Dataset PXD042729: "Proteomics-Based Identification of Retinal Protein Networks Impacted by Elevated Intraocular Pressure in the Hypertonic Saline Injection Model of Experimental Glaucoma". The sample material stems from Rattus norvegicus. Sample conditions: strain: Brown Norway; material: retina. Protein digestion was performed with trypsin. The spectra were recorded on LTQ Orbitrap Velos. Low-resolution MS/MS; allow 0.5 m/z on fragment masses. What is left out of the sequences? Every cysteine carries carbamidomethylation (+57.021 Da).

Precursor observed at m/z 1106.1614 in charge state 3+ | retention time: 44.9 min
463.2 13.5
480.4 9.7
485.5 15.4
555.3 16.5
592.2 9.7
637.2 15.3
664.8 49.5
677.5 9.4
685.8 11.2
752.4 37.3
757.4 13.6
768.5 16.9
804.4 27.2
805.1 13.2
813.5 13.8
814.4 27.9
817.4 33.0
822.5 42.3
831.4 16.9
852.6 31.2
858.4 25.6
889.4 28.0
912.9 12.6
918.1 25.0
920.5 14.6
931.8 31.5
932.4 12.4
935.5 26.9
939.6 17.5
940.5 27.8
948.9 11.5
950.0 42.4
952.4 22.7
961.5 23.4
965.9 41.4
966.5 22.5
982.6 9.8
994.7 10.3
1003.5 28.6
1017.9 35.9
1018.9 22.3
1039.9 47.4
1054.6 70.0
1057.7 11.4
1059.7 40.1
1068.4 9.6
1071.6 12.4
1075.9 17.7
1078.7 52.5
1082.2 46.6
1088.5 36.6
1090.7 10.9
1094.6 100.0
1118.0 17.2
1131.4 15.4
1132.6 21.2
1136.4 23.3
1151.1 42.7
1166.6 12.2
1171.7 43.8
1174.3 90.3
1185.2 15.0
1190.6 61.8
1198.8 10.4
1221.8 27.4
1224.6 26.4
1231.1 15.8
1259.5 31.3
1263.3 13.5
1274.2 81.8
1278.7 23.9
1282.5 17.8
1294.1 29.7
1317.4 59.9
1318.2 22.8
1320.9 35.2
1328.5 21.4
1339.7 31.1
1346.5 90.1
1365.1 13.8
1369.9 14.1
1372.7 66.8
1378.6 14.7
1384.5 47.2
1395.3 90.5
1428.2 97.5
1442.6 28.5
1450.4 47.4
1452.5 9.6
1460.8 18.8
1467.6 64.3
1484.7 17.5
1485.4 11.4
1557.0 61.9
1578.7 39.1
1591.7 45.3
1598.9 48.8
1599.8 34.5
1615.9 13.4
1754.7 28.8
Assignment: MGCNYGSSLLAQCEAAENGCHQVLWLYGK [very likely]
Modifications: only the fixed ones | Elemental formula: C141H214N40O45S4 | Error: +1.6 ppm | Intensity explained: 20% | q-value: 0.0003 | Neutral mass: 3315.462 Da
Fragment assignments: y20 2+ = 1174.3 | y24 2+ = 1346.5 | y22 2+ = 1274.2 | b27 2+ = 1557.0 | b20-H2O 2+ = 1078.7 | y18 2+ = 1082.2 | y17 2+ = 1017.9 | b13 = 1442.6 | b11-H2O = 1136.4 | b9-H2O or y25 3+ = 952.4 | b12 = 1282.5 | y26 2+ = 1484.7 | y21 2+ = 1231.1 | b4 or y4-NH3 = 463.2 | b17-H2O 2+ = 912.9 | y4 = 480.4